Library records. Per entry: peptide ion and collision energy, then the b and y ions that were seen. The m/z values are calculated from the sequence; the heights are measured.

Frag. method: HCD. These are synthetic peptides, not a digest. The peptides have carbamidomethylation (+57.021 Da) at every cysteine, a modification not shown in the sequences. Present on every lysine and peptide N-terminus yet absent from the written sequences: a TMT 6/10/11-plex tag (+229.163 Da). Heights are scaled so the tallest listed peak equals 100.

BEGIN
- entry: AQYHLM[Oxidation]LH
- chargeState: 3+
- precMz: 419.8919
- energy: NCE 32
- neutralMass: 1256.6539
| m/z (Th) | height | Annotation |
| :--- | :--- | :--- |
| 156.077 | 100 | y1 |
| 269.161 | 20 | y2 |
| 301.207 | 18 | b1 |
| 333.673 | 6 | y5++ |
| 365.198 | 81 | b4++ |
| 416.196 | 8 | y3 |
| 421.740 | 36 | b5++ |
| 429.266 | 83 | b2 |
| 495.257 | 26 | b6++ |
| 529.280 | 12 | y4 |
| 551.799 | 2 | b7++ |
| 592.329 | 62 | b3 |
| 666.339 | 3 | y5 |
| 729.388 | 10 | b4 |
| 842.472 | 1 | b5 |
END

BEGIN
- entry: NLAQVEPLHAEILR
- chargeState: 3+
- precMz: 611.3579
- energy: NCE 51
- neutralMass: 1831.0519
| m/z (Th) | height | Annotation |
| :--- | :--- | :--- |
| 175.119 | 36 | y1 |
| 288.203 | 6 | y2 |
| 344.213 | 92 | b1 |
| 369.716 | 4 | y6++ |
| 401.287 | 11 | y3 |
| 457.297 | 100 | b2 |
| 528.334 | 88 | b3 |
| 601.367 | 20 | y5 |
| 656.393 | 50 | b4 |
| 738.426 | 7 | y6 |
| 755.461 | 5 | b5 |
| 851.510 | 2 | y7 |
| 884.504 | 3 | b6 |
| 948.562 | 3 | y8 |
END

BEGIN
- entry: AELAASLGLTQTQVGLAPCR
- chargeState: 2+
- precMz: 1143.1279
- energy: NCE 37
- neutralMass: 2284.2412
| m/z (Th) | height | Annotation |
| :--- | :--- | :--- |
| 175.119 | 18 | y1 |
| 301.207 | 41 | b1 |
| 430.250 | 100 | b2 |
| 432.202 | 39 | y3 |
| 503.239 | 9 | y4 |
| 543.334 | 68 | b3 |
| 614.371 | 81 | b4 |
| 673.345 | 21 | y6 |
| 685.408 | 55 | b5 |
| 772.440 | 55 | b6 |
| 900.472 | 13 | y8 |
| 942.546 | 23 | b8 |
| 1055.630 | 12 | b9 |
| 1230.626 | 10 | y11 |
| 1400.731 | 16 | y13 |
| 1513.842 | 9 | b13 |
| 1600.848 | 10 | y15 |
END

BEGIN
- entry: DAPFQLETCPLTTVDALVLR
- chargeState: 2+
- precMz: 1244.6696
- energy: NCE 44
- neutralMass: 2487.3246
| m/z (Th) | height | Annotation |
| :--- | :--- | :--- |
| 175.119 | 31 | y1 |
| 288.203 | 6 | y2 |
| 345.197 | 100 | b1 |
| 387.271 | 4 | y3 |
| 416.234 | 43 | b2 |
| 500.355 | 4 | y4 |
| 513.287 | 14 | b3 |
| 571.393 | 64 | y5 |
| 660.355 | 17 | b4 |
| 785.488 | 3 | y7 |
| 788.414 | 30 | b5 |
| 886.536 | 3 | y8 |
| 901.498 | 9 | b6 |
| 987.583 | 3 | y9 |
| 1030.541 | 9 | b7 |
| 1131.588 | 3 | b8 |
| 1197.720 | 9 | y11 |
| 1291.619 | 3 | b9 |
| 1357.751 | 3 | y12 |
| 1458.798 | 4 | y13 |
| 1587.841 | 2 | y14 |
| 1700.925 | 2 | y15 |
END

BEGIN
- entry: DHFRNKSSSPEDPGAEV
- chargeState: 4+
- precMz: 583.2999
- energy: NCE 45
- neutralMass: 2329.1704
| m/z (Th) | height | Annotation |
| :--- | :--- | :--- |
| 118.086 | 37 | y1 |
| 241.632 | 2 | b2++ |
| 247.129 | 3 | y2 |
| 345.197 | 38 | b1 |
| 393.216 | 3 | b4++ |
| 448.591 | 1 | b7+++ |
| 450.238 | 1 | b5++ |
| 472.240 | 2 | y5 |
| 477.602 | 3 | b8+++ |
| 482.256 | 11 | b2 |
| 506.612 | 10 | b9+++ |
| 538.963 | 2 | b10+++ |
| 581.977 | 18 | b11+++ |
| 620.320 | 100 | b12+++ |
| 629.324 | 3 | b3 |
| 652.671 | 7 | b13+++ |
| 671.678 | 9 | b14+++ |
| 695.357 | 1 | b15+++ |
| 715.899 | 2 | b8++ |
| 759.415 | 4 | b9++ |
| 785.426 | 2 | b4 |
| 872.463 | 5 | b11++ |
| 899.469 | 2 | b5 |
| 929.976 | 18 | b12++ |
END

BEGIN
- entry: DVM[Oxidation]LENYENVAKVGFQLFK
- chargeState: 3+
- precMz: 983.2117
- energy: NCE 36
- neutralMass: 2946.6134
| m/z (Th) | height | Annotation |
| :--- | :--- | :--- |
| 345.197 | 68 | b1 |
| 376.276 | 58 | y1 |
| 444.266 | 43 | b2 |
| 523.344 | 49 | y2 |
| 591.301 | 19 | b3 |
| 636.428 | 32 | y3 |
| 704.385 | 9 | b4 |
| 712.955 | 25 | y8++ |
| 748.474 | 38 | y9++ |
| 764.487 | 25 | y4 |
| 798.008 | 15 | y10++ |
| 833.428 | 15 | b5 |
| 855.029 | 28 | y11++ |
| 911.555 | 21 | y5 |
| 919.551 | 15 | y12++ |
| 940.995 | 26 | b12++ |
| 947.471 | 15 | b6 |
| 968.577 | 100 | y6 |
| 990.529 | 15 | b13++ |
| 1001.082 | 11 | y13++ |
| 1019.040 | 8 | b14++ |
| 1058.104 | 19 | y14++ |
| 1067.645 | 55 | y7 |
| 1092.574 | 8 | b15++ |
| 1122.625 | 17 | y15++ |
| 1156.604 | 8 | b16++ |
| 1179.167 | 13 | y16++ |
| 1213.146 | 4 | b17++ |
| 1239.576 | 6 | b8 |
| 1252.685 | 2 | y17++ |
| 1286.680 | 4 | b18++ |
| 1302.219 | 2 | y18++ |
| 1353.619 | 6 | b9 |
| 1424.903 | 11 | y8 |
| 1452.688 | 4 | b10 |
| 1495.940 | 13 | y9 |
| 1523.725 | 4 | b11 |
| 1595.009 | 2 | y10 |
| 1709.051 | 4 | y11 |
END

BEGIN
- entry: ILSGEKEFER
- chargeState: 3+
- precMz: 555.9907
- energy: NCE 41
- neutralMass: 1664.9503
| m/z (Th) | height | Annotation |
| :--- | :--- | :--- |
| 175.119 | 100 | y1 |
| 226.119 | 4 | y3++ |
| 304.162 | 7 | y2 |
| 343.254 | 48 | b1 |
| 451.230 | 29 | y3 |
| 456.338 | 28 | b2 |
| 469.269 | 13 | y5++ |
| 533.790 | 1 | y6++ |
| 543.370 | 17 | b3 |
| 543.850 | 30 | b6++ |
| 562.301 | 5 | y7++ |
| 580.273 | 8 | y4 |
| 600.392 | 17 | b4 |
| 605.817 | 16 | y8++ |
| 608.371 | 49 | b7++ |
| 662.359 | 36 | y9++ |
| 681.905 | 10 | b8++ |
| 729.434 | 20 | b5 |
| 746.427 | 27 | b9++ |
| 937.530 | 3 | y5 |
| 1123.594 | 5 | y7 |
| 1210.627 | 13 | y8 |
| 1323.711 | 10 | y9 |
END